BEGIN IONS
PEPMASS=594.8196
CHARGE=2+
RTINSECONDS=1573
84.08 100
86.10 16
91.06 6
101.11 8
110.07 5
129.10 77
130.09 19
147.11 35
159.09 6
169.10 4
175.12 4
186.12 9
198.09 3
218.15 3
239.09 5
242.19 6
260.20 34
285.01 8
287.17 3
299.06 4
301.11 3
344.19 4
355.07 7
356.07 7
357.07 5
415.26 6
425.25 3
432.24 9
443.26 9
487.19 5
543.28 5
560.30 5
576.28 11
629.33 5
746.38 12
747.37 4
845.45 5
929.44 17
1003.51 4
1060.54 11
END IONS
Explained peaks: 147.11 (y(1)), 260.20 (y(2)), 432.24 (y(4)), 560.30 (y(5)), 746.38 (y(6)), 845.45 (y(7)), 1003.51 (y(9)), 1060.54 (y(10)), 186.12 (b(2)), 344.19 (b(4)), 443.26 (b(5)), 929.44 (b(9)), 129.10 (y(1)-H2O), 130.09 (y(1)-NH3), 242.19 (y(2)-H2O), 543.28 (y(5)-NH3), 169.10 (b(2)-NH3), 425.25 (b(5)-H2O), 101.11 (a(1)), 415.26 (a(5)), 301.11 (internal QGD), 487.19 (internal WQGD), 84.08 (immonium K-NH3), 86.10 (immonium L/I), 159.09 (immonium W)
Sequence: KGSAVWQGDLK 0.99
Modifications: none
Calculated monoisotopic mass: 1187.6299 Da
Mass error: -4.4 ppm
Cleavages seen: 8 of 10
From protein: Osmotically inducible, stress-inducible membrane protein (osmC, A0A0K2GCW1)
Taxon: Nitrospira moscoviensis
Order not fixed by the main ion series: S3-A4, G8-D9

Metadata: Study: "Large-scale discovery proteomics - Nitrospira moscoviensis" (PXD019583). The sample originates from Nitrospira moscoviensis. The sample was digested using trypsin. Instrument: Q Exactive.